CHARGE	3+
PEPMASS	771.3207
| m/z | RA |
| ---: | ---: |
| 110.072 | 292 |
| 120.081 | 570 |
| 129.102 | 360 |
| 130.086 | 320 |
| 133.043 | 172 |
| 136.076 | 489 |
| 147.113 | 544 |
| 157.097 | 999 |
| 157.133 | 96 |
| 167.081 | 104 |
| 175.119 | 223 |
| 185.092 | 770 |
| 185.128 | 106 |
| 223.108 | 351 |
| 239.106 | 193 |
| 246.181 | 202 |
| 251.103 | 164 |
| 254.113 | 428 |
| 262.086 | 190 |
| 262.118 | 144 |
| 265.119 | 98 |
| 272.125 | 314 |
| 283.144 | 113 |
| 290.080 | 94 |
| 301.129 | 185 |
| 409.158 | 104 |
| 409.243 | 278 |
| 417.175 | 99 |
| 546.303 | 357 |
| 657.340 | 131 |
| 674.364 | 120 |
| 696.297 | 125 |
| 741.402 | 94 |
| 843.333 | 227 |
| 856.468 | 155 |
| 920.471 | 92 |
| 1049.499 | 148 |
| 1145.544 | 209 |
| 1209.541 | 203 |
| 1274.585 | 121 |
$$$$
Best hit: SPSYFNM(ox)MEC(cam)EM(ox)VQHYVK [fair, 75%]; else SPSYFNMM(ox)EC(cam)EM(ox)VQHYVK [speculative, 20%]
Neutral mass: 2310.940 Da
Assigned peaks under the best match: y1 147.113, y2 246.181, y3 409.243, y4 546.303, y5 674.364, y7 920.471, y8 1049.499, y9 1209.541, b2 185.092, b3 272.125, b6 696.297, b7 843.333, y1-H2O 129.102, y1-NH3 130.086, y5-NH3 657.340, y7-CH4SO 856.468, y9-CH4SO 1145.544, y10-CH4SO 1274.585, b2-H2O 167.081, b3-H2O 254.113, b4-H2O 417.175, a2 157.097, internal-SY-CO 223.108, internal-SY 251.103, internal-NM(ox) 262.086, internal-FN 262.118, internal-EC(cam) 290.080, internal-HY 301.129, imm. H 110.072, imm. F 120.081, imm. C(cam) 133.043, imm. Y 136.076

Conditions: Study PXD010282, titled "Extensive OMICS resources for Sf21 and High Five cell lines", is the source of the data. The study covers Spodoptera frugiperda and Trichoplusia ni. Recorded for this sample: strain: Sf21; material: cells; extract: tryptic peptides, high pH reversed-phase prefractionated; method: MaxQuant Andromeda peak list, HCD FTMS. Peptides were generated by digestion with trypsin. Where isotope peaks gave a fragment's charge, it was converted to its singly charged m/z.